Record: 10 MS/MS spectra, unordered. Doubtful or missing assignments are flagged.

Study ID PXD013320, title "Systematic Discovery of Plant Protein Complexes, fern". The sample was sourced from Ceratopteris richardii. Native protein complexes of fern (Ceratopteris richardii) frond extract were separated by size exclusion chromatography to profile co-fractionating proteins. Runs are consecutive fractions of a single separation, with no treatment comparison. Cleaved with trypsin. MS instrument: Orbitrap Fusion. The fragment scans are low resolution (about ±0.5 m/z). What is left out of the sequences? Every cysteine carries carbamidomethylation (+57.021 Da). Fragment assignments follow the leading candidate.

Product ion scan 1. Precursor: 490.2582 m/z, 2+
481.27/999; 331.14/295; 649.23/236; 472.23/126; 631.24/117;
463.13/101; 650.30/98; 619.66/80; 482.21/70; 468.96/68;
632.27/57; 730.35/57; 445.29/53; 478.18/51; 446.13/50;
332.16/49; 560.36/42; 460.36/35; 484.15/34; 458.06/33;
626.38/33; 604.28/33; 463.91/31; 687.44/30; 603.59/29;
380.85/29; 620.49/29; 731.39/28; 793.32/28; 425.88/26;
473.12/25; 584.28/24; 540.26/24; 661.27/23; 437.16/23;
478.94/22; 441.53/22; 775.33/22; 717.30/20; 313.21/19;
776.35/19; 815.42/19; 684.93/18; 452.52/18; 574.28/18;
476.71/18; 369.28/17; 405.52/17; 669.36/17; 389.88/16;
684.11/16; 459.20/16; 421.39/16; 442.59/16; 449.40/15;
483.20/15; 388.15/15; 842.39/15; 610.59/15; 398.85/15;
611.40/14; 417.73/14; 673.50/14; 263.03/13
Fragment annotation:
481.27 → parent-H2O^2
331.14 → y3
649.23 → b5
631.24 → b5-H2O
650.30 → b5 isotope
687.44 → y6
Suggested sequence: EYLKDPSK 90%
Modifications: none; Precursor mass error: -0.4 ppm

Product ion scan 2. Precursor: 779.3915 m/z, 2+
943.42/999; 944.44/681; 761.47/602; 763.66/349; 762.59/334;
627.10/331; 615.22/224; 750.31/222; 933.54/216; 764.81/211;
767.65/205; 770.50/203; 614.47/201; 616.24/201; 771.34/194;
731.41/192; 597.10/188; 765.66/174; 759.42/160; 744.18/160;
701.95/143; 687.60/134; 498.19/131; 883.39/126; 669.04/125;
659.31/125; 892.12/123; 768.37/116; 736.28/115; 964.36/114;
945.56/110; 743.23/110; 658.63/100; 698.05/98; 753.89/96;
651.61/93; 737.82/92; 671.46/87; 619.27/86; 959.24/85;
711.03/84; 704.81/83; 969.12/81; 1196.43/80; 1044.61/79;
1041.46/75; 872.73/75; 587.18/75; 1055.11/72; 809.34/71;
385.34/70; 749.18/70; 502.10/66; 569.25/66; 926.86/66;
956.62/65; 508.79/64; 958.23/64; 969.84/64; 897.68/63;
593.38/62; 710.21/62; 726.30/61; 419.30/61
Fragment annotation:
943.42 → y9
944.44 → y9 isotope
615.22 → b6
770.50 → parent-H2O^2
498.19 → b5-H2O
658.63 → y13^2
1041.46 → a10
587.18 → a6
Suggested sequence: EISDAVPVEEVAGSR 35%; none of these 65%

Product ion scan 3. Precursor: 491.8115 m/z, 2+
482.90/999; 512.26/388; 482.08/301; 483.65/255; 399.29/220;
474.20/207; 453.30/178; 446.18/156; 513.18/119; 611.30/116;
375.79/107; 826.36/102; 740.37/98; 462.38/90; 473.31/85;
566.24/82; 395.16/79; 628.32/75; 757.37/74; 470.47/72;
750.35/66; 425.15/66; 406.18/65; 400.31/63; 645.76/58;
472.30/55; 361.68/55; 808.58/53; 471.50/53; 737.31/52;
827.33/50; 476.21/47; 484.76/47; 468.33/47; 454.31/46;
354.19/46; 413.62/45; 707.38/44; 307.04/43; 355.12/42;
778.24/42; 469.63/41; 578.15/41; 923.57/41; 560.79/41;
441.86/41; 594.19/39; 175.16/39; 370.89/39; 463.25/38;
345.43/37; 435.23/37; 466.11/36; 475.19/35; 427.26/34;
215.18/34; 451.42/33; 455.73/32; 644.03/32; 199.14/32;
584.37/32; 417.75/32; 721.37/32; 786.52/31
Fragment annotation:
482.90 → parent-H2O^2
483.65 → parent-NH3^2
446.18 → y4
826.36 → y8
406.18 → b4-H2O
827.33 → y8 isotope
175.16 → y1
Suggested sequence: RPLGITLGR 30%; none of these 70%

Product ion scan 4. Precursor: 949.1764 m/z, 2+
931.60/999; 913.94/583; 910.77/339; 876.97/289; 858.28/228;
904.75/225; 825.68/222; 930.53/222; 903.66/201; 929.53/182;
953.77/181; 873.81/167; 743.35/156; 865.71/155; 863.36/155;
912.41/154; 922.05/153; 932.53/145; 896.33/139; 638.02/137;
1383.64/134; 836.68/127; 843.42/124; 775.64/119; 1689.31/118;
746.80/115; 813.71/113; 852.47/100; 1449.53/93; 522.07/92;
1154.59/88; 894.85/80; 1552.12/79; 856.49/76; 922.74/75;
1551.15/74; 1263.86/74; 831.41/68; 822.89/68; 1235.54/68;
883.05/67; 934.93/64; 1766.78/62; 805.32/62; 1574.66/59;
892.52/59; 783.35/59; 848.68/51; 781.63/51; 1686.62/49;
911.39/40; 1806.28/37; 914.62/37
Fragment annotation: none made
Suggested sequence: no reliable match

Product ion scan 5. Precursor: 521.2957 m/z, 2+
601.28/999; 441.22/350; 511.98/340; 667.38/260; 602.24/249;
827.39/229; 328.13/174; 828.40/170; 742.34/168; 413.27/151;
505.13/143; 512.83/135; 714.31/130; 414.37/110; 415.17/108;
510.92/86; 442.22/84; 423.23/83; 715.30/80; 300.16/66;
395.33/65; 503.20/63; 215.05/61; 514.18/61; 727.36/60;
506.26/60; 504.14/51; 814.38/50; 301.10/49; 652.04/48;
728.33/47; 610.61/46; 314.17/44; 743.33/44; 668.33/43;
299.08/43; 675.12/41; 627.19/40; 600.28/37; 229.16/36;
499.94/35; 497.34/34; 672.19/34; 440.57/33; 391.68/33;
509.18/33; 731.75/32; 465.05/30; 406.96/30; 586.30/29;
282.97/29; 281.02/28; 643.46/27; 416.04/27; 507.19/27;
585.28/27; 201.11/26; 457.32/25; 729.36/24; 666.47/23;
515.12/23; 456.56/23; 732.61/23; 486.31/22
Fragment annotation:
601.28 → y5
441.22 → b4
511.98 → parent-H2O^2
602.24 → y5 isotope
827.39 → y7
328.13 → b3
413.27 → a4
714.31 → y6
442.22 → b4 isotope
423.23 → b4-H2O
715.30 → y6 isotope
300.16 → a3
215.05 → b2
486.31 → y4-H2O
Suggested sequence: VDLIPVEEK 60%; none of these 40%

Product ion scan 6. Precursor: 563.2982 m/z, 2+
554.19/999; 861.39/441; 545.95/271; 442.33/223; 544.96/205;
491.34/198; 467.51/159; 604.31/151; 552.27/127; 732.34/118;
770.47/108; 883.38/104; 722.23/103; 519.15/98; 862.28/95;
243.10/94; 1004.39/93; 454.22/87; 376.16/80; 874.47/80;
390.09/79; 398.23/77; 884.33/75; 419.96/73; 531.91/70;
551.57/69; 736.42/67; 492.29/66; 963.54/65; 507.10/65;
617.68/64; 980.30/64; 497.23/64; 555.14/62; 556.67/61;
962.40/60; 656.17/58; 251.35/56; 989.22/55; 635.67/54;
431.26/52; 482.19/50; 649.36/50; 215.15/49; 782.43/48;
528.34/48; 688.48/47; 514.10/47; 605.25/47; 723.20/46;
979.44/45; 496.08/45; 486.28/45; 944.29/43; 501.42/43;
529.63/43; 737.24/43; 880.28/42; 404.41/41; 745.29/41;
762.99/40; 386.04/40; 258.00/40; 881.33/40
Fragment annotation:
554.19 → parent-H2O^2
442.33 → y8^2 or a4
770.47 → y7
883.38 → y8
722.23 → b6
519.15 → y5
243.10 → b2
884.33 → y8 isotope
962.40 → b9-NH3
656.17 → y6
215.15 → a2
723.20 → b6 isotope
979.44 → b9
880.28 → b8
Suggested sequence: IELNHDGTVK 98%
Modifications: none; Precursor mass error: -0.7 ppm

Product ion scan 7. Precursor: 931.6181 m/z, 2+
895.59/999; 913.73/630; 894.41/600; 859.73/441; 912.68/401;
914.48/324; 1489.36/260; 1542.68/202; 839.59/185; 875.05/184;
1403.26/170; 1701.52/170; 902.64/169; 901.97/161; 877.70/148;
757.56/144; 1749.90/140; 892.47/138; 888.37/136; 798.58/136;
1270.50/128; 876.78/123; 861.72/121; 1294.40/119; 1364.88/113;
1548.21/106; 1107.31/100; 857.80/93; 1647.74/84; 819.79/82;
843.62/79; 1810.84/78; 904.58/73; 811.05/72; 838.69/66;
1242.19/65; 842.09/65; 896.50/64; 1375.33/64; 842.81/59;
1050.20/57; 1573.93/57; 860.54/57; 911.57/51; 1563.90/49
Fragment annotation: none made
Suggested sequence: no reliable match

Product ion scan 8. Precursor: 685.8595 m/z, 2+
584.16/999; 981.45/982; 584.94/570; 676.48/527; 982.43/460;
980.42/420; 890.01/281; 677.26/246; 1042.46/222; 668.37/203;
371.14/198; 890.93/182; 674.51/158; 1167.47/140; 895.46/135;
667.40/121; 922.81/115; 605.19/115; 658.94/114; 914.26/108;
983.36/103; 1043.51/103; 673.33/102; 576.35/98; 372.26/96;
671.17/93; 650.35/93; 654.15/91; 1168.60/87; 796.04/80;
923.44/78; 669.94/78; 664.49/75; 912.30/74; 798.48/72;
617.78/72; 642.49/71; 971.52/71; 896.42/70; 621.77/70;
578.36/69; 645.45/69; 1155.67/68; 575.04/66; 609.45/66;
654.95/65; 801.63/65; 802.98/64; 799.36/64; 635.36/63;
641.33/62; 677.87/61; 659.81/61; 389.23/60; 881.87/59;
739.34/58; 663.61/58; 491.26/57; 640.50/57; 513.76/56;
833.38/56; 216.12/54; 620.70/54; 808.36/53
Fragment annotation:
676.48 → parent-H2O^2
1042.46 → y8
895.46 → y7
1043.51 → y8 isotope
671.17 → y5
896.42 → y7 isotope
578.36 → y9^2
1155.67 → y9
635.36 → y10^2
216.12 → b2
808.36 → y6
Suggested sequence: TNIFSHFYLTK 75%; none of these 25%

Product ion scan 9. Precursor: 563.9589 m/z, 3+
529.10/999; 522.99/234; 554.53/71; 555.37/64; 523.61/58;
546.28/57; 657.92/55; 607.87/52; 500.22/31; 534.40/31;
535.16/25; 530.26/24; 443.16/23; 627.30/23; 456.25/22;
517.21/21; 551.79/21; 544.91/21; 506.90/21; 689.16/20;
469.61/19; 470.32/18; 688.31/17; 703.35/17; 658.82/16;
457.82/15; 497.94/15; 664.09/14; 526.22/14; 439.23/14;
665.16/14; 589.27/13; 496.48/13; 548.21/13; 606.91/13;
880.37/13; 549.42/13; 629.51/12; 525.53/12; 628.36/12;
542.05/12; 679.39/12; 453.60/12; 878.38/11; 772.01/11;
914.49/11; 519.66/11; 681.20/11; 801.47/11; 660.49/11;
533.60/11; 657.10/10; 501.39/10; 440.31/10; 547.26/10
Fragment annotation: none made
Suggested sequence: unknown

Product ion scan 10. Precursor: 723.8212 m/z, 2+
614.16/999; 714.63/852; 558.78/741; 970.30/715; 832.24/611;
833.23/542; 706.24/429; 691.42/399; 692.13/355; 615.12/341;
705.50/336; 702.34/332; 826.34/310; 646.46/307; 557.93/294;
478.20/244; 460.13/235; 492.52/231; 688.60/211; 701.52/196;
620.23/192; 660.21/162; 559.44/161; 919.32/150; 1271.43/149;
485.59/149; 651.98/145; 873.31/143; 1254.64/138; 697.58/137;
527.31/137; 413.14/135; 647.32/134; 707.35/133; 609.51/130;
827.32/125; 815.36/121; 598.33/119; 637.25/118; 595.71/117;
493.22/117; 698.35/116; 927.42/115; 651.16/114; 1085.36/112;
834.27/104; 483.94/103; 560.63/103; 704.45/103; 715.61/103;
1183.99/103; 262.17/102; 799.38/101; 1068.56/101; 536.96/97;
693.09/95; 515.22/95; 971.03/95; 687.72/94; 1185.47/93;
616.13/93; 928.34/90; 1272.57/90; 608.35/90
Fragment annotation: none made
Suggested sequence: not identified